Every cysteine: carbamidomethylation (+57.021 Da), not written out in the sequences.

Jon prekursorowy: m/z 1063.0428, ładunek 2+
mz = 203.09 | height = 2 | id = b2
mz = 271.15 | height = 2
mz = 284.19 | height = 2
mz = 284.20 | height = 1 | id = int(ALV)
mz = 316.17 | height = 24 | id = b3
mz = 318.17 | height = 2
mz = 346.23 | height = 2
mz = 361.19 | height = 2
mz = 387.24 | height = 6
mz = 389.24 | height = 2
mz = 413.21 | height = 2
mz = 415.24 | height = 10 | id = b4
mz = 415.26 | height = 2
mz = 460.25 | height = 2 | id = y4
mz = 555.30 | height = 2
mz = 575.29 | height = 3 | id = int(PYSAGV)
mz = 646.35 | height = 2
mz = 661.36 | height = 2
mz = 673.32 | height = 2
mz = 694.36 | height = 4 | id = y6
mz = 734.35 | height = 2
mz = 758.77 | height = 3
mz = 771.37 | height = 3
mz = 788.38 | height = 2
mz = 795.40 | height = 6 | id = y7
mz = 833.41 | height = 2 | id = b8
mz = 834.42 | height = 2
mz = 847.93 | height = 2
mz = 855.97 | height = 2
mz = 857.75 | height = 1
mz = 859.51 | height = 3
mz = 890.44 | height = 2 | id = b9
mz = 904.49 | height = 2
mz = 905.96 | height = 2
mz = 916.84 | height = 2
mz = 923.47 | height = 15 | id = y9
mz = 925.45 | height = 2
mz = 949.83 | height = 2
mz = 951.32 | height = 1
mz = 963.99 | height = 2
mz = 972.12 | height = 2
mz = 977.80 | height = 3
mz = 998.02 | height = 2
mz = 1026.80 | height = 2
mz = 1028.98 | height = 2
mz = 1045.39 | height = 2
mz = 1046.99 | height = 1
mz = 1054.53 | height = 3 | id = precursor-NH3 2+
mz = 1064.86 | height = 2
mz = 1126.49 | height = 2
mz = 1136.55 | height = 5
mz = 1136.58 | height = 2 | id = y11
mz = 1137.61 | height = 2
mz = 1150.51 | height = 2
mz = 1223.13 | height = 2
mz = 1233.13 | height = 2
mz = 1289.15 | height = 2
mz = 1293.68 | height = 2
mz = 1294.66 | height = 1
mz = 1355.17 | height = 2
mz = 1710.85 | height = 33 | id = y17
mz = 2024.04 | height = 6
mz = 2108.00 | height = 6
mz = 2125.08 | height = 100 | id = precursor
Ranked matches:
- MALVPYSAGVNVGATYADAVR (0.99)
Modifications: none; Formula: C94H149N25O29S; Theoretical neutral mass: 2124.0674 Da; Precursor mass error: +1.7 ppm; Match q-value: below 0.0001; Taxon: Caulobacter vibrioides; Neutral mass: 2124.071 Da

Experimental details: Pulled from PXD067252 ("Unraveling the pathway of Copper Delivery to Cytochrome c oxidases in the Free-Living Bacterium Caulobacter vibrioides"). Species sampled: Caulobacter vibrioides NA1000. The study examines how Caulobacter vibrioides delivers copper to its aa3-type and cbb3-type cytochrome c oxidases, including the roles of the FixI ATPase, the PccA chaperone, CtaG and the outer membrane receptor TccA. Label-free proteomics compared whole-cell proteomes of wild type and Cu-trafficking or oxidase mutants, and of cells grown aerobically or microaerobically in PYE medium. The sample: strain: NA1000; material: whole cells. The protease here was trypsin. MS used: timsTOF Pro.